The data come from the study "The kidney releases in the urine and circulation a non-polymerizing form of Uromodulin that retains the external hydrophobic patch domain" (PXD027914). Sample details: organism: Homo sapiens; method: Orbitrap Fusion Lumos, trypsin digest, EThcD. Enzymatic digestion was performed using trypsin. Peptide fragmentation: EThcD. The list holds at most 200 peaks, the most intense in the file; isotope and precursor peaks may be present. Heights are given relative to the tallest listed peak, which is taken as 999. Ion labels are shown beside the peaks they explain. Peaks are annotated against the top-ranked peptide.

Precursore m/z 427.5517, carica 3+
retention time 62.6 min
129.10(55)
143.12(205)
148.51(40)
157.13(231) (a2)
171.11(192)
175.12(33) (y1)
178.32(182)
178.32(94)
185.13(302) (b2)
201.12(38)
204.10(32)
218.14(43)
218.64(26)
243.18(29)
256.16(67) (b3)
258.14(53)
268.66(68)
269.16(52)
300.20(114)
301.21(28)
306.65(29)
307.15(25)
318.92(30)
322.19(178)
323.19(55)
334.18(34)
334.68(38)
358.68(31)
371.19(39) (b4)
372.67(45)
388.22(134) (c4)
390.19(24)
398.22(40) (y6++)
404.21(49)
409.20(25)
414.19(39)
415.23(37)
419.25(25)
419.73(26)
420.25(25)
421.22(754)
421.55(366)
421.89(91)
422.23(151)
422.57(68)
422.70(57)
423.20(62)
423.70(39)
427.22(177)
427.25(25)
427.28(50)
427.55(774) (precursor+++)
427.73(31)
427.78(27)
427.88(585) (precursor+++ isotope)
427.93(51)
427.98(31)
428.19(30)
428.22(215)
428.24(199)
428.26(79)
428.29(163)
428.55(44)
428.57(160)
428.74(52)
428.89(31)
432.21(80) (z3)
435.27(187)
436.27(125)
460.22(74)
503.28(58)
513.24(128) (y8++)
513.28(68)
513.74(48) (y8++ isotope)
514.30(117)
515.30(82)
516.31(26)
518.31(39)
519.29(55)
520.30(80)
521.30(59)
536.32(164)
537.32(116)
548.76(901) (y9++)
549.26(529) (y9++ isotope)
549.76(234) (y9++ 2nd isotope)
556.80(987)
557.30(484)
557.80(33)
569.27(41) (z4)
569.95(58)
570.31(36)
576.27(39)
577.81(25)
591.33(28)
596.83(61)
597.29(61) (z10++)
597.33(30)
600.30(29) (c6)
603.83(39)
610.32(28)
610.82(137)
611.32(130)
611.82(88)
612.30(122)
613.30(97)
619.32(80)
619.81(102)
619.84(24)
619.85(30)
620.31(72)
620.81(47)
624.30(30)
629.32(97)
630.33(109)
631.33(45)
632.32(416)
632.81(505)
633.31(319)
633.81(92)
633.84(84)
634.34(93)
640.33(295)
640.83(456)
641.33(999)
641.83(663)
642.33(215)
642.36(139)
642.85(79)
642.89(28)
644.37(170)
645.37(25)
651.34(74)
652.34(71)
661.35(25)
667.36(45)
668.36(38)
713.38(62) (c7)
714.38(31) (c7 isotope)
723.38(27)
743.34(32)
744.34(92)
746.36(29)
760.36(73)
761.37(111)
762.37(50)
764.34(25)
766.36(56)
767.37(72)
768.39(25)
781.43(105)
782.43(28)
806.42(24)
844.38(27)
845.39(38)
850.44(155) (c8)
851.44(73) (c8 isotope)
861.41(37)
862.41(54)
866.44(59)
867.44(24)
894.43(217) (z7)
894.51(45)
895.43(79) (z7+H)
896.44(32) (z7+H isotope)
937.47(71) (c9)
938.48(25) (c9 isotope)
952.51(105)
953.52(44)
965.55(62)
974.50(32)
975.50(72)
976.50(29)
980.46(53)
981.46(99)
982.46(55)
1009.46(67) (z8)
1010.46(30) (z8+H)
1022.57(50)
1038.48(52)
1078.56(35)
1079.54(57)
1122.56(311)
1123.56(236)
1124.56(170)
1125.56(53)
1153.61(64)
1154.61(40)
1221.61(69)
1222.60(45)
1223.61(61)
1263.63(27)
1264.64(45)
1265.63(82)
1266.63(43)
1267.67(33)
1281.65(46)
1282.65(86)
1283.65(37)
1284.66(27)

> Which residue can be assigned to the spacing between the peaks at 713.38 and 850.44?
Measured gap 137.06 versus residue mass 137.06: a match to histidine (H).

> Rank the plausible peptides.
ALADDPLHSWR, very high, 99%

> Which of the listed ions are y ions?
y1, y6, y8 and y9.

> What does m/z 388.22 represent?
That peak, m/z 388.22, is c4: the first 4 residues (ALAD), charge 1+.